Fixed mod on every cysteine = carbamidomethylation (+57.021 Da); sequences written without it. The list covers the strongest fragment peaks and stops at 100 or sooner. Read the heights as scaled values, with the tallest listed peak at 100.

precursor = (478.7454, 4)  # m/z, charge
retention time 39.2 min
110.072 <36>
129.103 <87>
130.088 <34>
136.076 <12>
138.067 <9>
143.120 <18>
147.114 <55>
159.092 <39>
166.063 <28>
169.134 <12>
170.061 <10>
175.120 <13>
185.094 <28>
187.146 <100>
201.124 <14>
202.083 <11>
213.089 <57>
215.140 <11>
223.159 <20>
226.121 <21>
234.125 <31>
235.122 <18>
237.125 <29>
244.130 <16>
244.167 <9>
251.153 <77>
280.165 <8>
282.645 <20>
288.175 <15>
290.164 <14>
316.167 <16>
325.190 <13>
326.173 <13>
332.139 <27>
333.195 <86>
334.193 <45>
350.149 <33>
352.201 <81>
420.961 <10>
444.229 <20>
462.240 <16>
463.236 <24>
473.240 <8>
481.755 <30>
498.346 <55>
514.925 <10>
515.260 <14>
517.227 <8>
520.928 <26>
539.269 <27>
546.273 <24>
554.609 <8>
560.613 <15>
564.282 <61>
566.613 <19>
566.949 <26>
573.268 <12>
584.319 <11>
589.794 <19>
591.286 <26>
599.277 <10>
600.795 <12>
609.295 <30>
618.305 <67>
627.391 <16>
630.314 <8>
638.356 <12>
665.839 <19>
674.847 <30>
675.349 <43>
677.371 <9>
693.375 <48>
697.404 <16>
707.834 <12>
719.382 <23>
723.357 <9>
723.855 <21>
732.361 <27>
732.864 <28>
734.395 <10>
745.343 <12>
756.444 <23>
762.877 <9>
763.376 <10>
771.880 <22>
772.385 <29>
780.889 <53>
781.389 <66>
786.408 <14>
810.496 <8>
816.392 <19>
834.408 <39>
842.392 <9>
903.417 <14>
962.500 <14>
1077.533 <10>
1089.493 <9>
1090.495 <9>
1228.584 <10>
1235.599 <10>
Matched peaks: y1 = 147.114 | y2 = 333.195 | y3 = 462.240 | y4 = 591.286 | y5 = 719.382 | y6 = 834.408 | y7 = 962.500 | y7++ = 481.755 | y8 = 1077.533 | y8++ = 539.269 | y9++ = 589.794 | y10 = 1235.599 | y10++ = 618.305 | y11++ = 674.847 | y12++ = 732.361 | y13++ = 780.889 | y13+++ = 520.928 | y14+++ = 566.613 | b2 = 215.140 | b3 = 352.201 | b5 = 564.282 | b5++ = 282.645 | b6 = 677.371 | b7 = 734.395 | y1-H2O = 129.103 | y1-NH3 = 130.088 | y2-NH3 = 316.167 | y3-H2O = 444.229 | y4-H2O = 573.268 | y6-H2O = 816.392 | y7-NH3++ = 473.240 | y10-H2O++ = 609.295 | y11-H2O++ = 665.839 | y12-H2O++ = 723.357 | y12-NH3++ = 723.855 | y13-H2O++ = 771.880 | b3-H2O = 334.193 | b5-H2O = 546.273 | b14-H2O++ = 781.389 | a2 = 187.146 | PD-CO internal = 185.094 | PD internal = 213.089 | LH-CO internal = 223.159 | HP internal = 235.122 | DK internal = 244.130 | LH internal = 251.153 | PDL internal = 326.173 | HPD internal = 350.149 | LHPD internal = 463.236 | PDLGTD internal = 599.277 | imm. H = 110.072 | imm. W = 159.092 | y14+++ iso1 = 566.949 | y11++ iso1 = 675.349 | y12++ iso1 = 732.864 | y13-H2O++ iso1 = 772.385
What it could be:
1. TLHPDLGTDKDKEQ[+0.9840]WK (very strong, 99%)
Modified residues: deamidation on Q14
Monoisotopic mass: 1910.9374 Da
Matched intensity: 73%
Backbone bonds with an ion: 14 of 15
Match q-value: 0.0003
Protein match: L-lactate dehydrogenase A chain (LDHA, P00338)
Position in protein: 213-228
Organism: Homo sapiens
Residues the ladder does not order: T1-L2

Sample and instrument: The sample comes from Homo sapiens. Conditions of this sample: strain: RKO; material: cell lysate; health: colorectal cancer; treatment: vehicle (DMSO). The protein sample was treated with trypsin for digestion. Fragmentation was carried out by HCD, with Orbitrap Fusion Lumos as the instrument.